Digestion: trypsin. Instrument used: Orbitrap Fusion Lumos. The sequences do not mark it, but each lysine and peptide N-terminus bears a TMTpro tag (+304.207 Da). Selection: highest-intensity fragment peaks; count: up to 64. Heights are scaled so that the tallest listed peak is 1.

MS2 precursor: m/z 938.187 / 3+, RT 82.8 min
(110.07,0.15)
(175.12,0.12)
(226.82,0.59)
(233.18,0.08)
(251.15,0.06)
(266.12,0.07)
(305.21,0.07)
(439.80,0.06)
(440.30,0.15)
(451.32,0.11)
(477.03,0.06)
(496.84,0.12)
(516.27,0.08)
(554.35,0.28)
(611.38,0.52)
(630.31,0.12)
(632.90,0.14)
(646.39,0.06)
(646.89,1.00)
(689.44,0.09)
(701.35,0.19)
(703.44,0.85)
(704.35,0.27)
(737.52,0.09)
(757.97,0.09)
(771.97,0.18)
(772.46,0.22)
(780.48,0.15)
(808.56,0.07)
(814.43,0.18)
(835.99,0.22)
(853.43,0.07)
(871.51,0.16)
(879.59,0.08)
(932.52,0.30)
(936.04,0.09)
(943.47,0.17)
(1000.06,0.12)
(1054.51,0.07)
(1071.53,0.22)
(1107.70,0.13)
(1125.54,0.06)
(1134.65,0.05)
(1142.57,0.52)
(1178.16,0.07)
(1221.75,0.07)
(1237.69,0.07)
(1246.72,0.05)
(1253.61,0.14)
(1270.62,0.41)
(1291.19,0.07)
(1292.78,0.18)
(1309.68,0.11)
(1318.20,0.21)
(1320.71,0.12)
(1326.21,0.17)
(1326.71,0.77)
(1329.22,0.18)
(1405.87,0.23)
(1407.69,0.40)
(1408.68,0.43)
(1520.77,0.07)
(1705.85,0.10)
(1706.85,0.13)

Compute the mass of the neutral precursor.
Mass (neutral) 2811.539 Da, computed as (m/z − 1.00728) × 3.

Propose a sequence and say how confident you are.
KAAIDNAIHQAQELANGFHR 99%

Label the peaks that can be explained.
175.12,y1 +R
516.27,y4 +GFH
630.31,y5 +N
701.35,y6 +A
814.43,y7 +L
943.47,y8 +E
1071.53,y9 +Q
1142.57,y10 +A
1270.62,y11 +Q
1407.69,y12 +H
704.35,y12^2
1520.77,y13 +I
1705.85,y15 +NA
853.43,y15^2
737.52,b1 +K
808.56,b2 +A
879.59,b3 +A
440.30,b3^2
496.84,b4^2 +I
1107.70,b5 +D
554.35,b5^2
1221.75,b6 +N
611.38,b6^2
1292.78,b7 +A
646.89,b7^2
1405.87,b8 +I
703.44,b8^2
771.97,b9^2 +H
835.99,b10^2 +Q
871.51,b11^2 +A
1000.06,b13^2 +QE
1054.51,y9-17
1125.54,y10-17
1253.61,y11-17
932.52,prec-17^3
251.15,internal-IH
266.12,internal-HQ
110.07,imm(H)
305.21,cleaved tag
1408.68,y12+i
1706.85,y15+i

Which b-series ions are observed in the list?
b1, b2, b3, b4, b5, b6, b7, b8, b9, b10, b11 and b13.